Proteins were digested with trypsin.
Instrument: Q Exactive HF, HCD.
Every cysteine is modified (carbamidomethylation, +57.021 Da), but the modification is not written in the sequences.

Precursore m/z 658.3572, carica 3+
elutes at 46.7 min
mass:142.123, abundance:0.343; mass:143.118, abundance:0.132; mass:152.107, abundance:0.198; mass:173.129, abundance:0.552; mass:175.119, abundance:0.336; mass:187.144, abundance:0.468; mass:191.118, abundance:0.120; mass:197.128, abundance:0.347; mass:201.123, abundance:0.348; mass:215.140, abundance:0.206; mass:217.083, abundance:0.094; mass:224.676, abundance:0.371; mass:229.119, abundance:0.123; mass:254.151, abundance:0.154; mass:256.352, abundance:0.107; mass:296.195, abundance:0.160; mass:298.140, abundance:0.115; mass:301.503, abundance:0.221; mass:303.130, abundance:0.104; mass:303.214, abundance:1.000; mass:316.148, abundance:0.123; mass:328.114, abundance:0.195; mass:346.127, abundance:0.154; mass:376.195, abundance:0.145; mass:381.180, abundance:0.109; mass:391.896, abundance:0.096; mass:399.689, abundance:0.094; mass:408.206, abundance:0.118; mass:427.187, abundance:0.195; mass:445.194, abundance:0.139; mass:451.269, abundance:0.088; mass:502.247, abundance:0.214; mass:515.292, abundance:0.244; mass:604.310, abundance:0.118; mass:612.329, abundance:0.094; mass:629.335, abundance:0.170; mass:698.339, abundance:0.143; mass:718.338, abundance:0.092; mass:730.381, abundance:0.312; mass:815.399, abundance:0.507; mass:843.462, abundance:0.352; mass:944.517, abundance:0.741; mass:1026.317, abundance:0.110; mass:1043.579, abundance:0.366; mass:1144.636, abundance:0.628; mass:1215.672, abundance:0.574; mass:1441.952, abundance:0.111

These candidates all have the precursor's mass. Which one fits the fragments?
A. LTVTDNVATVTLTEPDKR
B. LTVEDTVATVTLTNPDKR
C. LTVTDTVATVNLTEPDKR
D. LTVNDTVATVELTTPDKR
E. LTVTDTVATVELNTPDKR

B, which is LTVEDTVATVTLTNPDKR. Matched b and y ion counts: 4 for A, 11 for B, 4 for C, 4 for D and 6 for E.

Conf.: 99%
Identified fragments: {"175.12": "y(1)", "303.21": "y(2)", "515.29": "y(4)", "629.34": "y(5)", "730.38": "y(6)", "843.46": "y(7)", "944.52": "y(8)", "1043.58": "y(9)", "1144.64": "y(10)", "1215.67": "y(11)", "215.14": "b(2)", "197.13": "b(2)-H2O", "296.20": "b(3)-H2O", "187.14": "a(2)", "173.13": "int(TV-CO)", "201.12": "int(TV)", "217.08": "int(DT)", "229.12": "int(VE)", "298.14": "int(DTV-H2O)", "316.15": "int(DTV)", "445.19": "int(TVED)"}